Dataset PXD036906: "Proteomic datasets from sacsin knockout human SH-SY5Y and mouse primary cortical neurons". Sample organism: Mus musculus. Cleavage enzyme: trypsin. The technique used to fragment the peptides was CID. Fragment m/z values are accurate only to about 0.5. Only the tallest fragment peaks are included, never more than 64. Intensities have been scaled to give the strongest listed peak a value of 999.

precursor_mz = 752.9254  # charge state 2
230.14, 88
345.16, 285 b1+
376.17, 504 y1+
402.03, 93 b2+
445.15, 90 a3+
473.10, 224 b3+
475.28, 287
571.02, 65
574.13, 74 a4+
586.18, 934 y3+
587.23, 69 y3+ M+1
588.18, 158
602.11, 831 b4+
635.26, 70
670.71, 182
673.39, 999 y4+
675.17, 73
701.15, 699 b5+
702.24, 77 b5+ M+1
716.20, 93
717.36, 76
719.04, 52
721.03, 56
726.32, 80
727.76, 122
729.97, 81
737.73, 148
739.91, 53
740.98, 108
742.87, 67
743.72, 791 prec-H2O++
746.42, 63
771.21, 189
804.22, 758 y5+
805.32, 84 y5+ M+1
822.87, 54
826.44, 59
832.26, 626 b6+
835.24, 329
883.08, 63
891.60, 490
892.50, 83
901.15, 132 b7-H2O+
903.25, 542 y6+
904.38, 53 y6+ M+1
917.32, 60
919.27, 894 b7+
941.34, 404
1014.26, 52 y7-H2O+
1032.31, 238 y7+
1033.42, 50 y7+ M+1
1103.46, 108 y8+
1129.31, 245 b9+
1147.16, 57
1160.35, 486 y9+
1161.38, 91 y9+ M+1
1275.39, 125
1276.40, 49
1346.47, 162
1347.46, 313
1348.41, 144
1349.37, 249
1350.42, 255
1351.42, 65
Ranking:
* (+229.16)-DGAEVMSPLK(+229.16), probability 99%
PTMs: a TMT 6/10/11-plex tag on the N-terminus and a TMT 6/10/11-plex tag on K10; Matched intensity: 66%; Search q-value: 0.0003; Source protein: Actin-like protein 6B (Actl6b, Q99MR0); Position in protein: 77-86; Measured neutral mass: 1503.836 Da; Stretches of unproven order: P8-L9